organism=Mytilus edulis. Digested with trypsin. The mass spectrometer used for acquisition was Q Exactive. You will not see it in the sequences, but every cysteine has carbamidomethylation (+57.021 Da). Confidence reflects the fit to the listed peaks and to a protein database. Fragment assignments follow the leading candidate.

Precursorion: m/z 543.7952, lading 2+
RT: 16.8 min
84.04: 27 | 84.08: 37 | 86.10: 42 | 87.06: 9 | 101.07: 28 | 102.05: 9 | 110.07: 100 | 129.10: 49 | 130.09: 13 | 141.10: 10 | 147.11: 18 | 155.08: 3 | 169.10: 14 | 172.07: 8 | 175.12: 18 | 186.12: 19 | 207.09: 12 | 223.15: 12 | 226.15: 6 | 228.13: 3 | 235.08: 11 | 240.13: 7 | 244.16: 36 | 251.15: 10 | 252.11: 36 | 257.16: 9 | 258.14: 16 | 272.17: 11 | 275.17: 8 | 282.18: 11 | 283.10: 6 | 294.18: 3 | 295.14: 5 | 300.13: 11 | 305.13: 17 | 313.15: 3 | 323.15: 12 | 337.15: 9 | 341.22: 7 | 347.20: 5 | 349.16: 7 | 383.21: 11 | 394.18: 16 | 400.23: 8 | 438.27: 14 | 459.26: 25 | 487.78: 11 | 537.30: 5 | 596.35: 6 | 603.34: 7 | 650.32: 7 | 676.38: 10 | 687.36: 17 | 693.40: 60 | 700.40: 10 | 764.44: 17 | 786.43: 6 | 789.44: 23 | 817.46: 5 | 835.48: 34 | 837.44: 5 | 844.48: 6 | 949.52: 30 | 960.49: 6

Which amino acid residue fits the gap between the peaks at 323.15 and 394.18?
The spacing comes out at 71.03. That corresponds to alanine (A), residue mass 71.04.

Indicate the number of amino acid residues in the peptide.
Length: 10 residues.

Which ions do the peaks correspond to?
175.12 = y(1) +R | 400.23 = y(3) +PQ | 596.35 = y(5) +PV | 693.40 = y(6) +P | 347.20 = y(6)^2 | 764.44 = y(7) +A | 835.48 = y(8) +A | 949.52 = y(9) +N | 252.11 = b(2) +HN | 323.15 = b(3) +A | 394.18 = b(4) +A | 383.21 = y(3)-NH3 | 676.38 = y(6)-NH3 | 235.08 = b(2)-NH3 | 305.13 = b(3)-H2O | 141.10 = int AP-CO | 169.10 = int AP | 240.13 = int AAP | 294.18 = int PPV | 84.04 = imm(Q-NH3) | 87.06 = imm(N) | 101.07 = imm(Q) | 110.07 = imm(H)

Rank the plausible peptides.
HNAAPPVPQR
Est. probability: 0.99

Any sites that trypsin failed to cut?
No, none.

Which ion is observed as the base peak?
That peak, m/z 110.07, is imm(H): the immonium ion of histidine.

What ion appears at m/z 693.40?
m/z 693.40 = y(6); the last 6 residues (PPVPQR), charge 1+.

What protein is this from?
Insulin-like peptide receptor,Discoidin domain-containing receptor 2 (MEDL_51160, A0A8S3TYT1), residues 491 to 500.